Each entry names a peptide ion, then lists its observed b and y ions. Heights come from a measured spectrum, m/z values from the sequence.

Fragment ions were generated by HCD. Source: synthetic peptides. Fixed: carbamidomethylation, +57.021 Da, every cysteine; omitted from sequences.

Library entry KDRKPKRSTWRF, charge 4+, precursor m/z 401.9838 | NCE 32
166.086, 0.03 "y1";
200.619, 0.01 "b3++";
244.129, 0.01 "b2";
305.161, 0.01 "y4++";
322.187, 0.03 "y2";
359.870, 0.08 "y8+++";
400.230, 0.13 "b3";
402.568, 0.01 "y9+++";
426.727, 0.02 "y6++";
454.602, 0.34 "y10+++";
490.775, 0.09 "y7++";
492.944, 1.00 "y11+++";
508.267, 0.06 "y3";
539.301, 0.27 "y8++";
603.349, 0.06 "y9++";
609.314, 0.02 "y4";
696.346, 0.04 "y5"

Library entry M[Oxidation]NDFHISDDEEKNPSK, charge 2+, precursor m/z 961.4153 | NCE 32
234.145, 0.11 "y2";
331.198, 1.00 "y3";
377.113, 0.24 "b3";
445.241, 0.29 "y4";
573.336, 0.17 "y5";
661.240, 0.37 "b5";
773.363, 0.14 "y13++";
774.324, 0.18 "b6";
830.876, 0.13 "y14++";
831.421, 0.12 "y7";
844.846, 0.13 "b14++";
1061.475, 0.13 "y9";
1148.507, 0.40 "y10";
1261.591, 0.31 "y11";
1398.650, 0.14 "y12"

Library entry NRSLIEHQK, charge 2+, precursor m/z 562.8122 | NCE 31
147.113, 0.10 "y1";
271.151, 0.06 "b2";
275.171, 0.26 "y2";
358.183, 0.03 "b3";
412.230, 0.28 "y3";
425.730, 0.65 "b7++";
471.267, 0.07 "b4";
489.759, 0.99 "b8++";
505.791, 0.01 "y8++";
541.273, 0.11 "y4";
584.352, 0.27 "b5";
654.357, 0.04 "y5";
713.394, 1.00 "b6";
767.441, 0.02 "y6";
850.453, 0.95 "b7";
854.473, 0.08 "y7";
978.512, 0.10 "b8"

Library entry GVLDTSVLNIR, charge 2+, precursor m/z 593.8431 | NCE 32
157.097, 0.22 "b2";
175.119, 0.08 "y1";
270.181, 0.08 "b3";
288.203, 0.06 "y2";
385.208, 0.05 "b4";
401.743, 0.01 "y7++";
402.246, 0.15 "y3";
486.256, 0.03 "b5";
515.330, 0.38 "y4";
573.288, 0.02 "b6";
614.398, 0.29 "y5";
701.430, 0.58 "y6";
802.478, 0.72 "y7";
899.483, 0.17 "b9";
917.505, 1.00 "y8";
1012.567, 0.08 "b10";
1030.589, 0.43 "y9"

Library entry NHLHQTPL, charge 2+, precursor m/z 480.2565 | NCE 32
132.102, 0.03 "y1";
229.155, 1.00 "y2";
251.630, 0.02 "b4++";
252.109, 0.21 "b2";
315.659, 0.11 "b5++";
330.202, 0.05 "y3";
365.193, 0.13 "b3";
366.183, 0.07 "b6++";
502.252, 0.16 "b4";
630.311, 0.11 "b5";
731.358, 0.13 "b6"